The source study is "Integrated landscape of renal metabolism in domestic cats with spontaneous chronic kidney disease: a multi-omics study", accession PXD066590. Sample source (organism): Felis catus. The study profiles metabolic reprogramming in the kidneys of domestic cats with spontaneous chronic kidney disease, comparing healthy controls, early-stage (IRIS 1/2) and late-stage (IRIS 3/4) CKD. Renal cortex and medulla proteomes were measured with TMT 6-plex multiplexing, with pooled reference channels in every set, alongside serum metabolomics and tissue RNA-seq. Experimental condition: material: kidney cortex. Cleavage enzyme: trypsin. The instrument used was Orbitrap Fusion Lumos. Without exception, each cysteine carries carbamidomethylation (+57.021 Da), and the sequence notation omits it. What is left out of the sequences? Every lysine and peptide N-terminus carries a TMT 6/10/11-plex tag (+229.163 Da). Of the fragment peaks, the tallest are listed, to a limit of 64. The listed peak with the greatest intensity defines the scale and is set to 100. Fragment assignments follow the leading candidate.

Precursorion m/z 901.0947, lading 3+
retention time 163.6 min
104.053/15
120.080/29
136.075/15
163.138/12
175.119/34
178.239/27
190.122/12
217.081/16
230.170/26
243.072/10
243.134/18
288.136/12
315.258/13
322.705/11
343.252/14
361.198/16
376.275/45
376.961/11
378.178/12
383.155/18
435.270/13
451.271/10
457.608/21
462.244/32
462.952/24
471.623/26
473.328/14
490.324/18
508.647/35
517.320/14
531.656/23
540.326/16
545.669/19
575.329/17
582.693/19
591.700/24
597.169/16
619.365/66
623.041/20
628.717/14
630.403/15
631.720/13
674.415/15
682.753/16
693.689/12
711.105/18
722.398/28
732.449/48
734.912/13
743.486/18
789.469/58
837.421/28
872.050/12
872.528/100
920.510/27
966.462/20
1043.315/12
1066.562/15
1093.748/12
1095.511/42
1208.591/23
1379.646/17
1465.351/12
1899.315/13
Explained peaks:
y(1)	175.12
y(2)	361.20
y(3)	462.24
y(4)	575.33
y(5)	722.40
y(6)	837.42
y(7)	966.46
y(8)	1095.51
y(9)	1208.59
b(1)	343.25
b(2)	490.32
b(3)	619.37
b(4)	732.45
b(5)	789.47
b(6)	920.51
a(1)	315.26
immonium M	104.05
immonium F	120.08
intact tag	230.17
Top hit: IFELGMGDDDGNLEEDFITWR
Probability correct: 99%
Modified residues: only the fixed ones | Molecular formula: C117[13C]4H178N27[15N]O40S | Theoretical neutral mass: 2700.2580 Da | Explained intensity: 40% | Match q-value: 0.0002 | From protein: NADPH--cytochrome P450 reductase (POR, A0ABI7WFJ3) | Residues: 322-342 | Stretches of unproven order: G7-N12